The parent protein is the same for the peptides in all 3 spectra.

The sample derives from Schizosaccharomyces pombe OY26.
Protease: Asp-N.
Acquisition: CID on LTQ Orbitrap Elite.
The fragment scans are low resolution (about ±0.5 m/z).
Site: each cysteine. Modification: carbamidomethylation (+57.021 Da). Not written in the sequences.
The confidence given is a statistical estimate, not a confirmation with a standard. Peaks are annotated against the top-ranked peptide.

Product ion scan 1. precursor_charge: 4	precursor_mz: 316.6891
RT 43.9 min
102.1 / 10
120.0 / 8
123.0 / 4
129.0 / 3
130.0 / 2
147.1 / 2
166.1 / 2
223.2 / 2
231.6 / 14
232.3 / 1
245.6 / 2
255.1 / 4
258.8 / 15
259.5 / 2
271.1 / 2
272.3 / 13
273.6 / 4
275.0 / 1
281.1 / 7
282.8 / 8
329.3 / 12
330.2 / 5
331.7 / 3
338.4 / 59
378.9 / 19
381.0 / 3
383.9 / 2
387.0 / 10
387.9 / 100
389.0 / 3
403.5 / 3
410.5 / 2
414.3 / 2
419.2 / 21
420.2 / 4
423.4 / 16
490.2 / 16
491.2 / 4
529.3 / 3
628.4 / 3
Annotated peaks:
* 120.0 = F immonium
* 147.1 = y1
* 245.6 = b4^2
* 255.1 = b2-17
* 258.8 = y6^3
* 272.3 = b2
* 338.4 = y5^2
* 387.9 = y6^2
* 419.2 = b3
* 420.2 = b3+i
* 423.4 = y7^2
* 490.2 = b4
* 491.2 = b4+i
Possible sequences:
- DRFAVMRLKK, 99%

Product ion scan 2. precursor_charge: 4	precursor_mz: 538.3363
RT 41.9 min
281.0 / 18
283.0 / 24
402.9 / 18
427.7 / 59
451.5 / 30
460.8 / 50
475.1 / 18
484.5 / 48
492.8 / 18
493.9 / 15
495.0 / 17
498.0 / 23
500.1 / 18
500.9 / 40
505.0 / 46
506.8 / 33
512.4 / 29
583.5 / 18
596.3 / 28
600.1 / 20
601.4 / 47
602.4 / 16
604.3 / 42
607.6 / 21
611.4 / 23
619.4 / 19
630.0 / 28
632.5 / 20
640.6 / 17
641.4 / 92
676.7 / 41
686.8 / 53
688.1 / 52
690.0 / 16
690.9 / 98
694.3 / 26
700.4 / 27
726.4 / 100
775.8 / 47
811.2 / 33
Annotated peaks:
* 427.7 = b10^3
* 460.8 = b11^3
* 492.8 = y10^2
* 512.4 = y5-18
* 601.4 = y6
* 602.4 = y6+i
* 607.6 = b16^3
* 641.4 = b10^2
* 690.9 = b11^2
* 700.4 = y7
* 726.4 = b12^2
* 775.8 = b13^2
* 811.2 = b14^2
Possible sequences:
- LKKQRREQVNVAVAKALKA, 99%

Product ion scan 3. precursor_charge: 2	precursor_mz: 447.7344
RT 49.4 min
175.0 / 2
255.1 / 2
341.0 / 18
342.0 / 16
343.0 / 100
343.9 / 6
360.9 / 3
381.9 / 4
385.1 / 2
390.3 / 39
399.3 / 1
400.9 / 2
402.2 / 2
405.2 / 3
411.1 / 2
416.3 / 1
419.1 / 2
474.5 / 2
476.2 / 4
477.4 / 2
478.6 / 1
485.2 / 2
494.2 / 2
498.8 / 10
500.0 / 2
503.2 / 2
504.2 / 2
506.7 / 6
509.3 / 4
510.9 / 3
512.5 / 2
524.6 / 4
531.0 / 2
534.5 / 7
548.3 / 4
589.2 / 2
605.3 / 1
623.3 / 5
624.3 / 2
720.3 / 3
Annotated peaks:
* 175.0 = y1
* 390.3 = y6^2
* 405.2 = y3
* 476.2 = y4
* 589.2 = b5
* 623.3 = y5
* 624.3 = y5+i
* 720.3 = b6
Possible sequences:
- DRFAVMR, 99%

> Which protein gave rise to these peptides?
Large ribosomal subunit protein eL14 (rpl14, O94238).

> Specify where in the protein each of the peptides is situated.
DRFAVMR (109-115), DRFAVMRLKK (109-118), LKKQRREQVNVAVAKALKA (116-134).

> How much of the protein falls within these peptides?
26/134 residues (19%).